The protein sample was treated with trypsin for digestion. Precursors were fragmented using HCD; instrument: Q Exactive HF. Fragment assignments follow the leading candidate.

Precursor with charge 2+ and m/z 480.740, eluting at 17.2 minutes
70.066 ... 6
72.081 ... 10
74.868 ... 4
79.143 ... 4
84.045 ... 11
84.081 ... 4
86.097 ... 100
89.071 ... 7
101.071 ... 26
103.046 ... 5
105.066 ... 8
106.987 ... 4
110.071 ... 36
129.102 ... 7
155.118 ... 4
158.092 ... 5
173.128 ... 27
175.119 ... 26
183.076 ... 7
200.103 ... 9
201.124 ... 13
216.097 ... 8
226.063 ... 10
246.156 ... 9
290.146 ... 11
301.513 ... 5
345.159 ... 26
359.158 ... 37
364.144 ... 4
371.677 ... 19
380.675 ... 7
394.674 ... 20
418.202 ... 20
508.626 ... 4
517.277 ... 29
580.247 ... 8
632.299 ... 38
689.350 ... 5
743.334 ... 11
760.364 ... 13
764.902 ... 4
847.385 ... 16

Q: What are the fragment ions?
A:
175.119  y1
290.146  y2
418.202  y3
517.277  y4
632.299  y5
760.364  y6
847.385  y7
201.124  b2
158.092  y1-17
743.334  y6-17
371.677  y6-18^2+
173.128  a2
216.097  internal SQ
72.081  V immonium
84.045  Q-17 immonium
86.097  L/I immonium
101.071  Q immonium

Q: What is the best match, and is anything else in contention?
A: LSQDVQDR - 99%

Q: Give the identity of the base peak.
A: The peak at m/z 86.097 is assigned to L/I immonium, which represents the immonium ion of leucine or isoleucine.

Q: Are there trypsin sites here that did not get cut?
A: No site was missed.

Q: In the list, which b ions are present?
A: b2.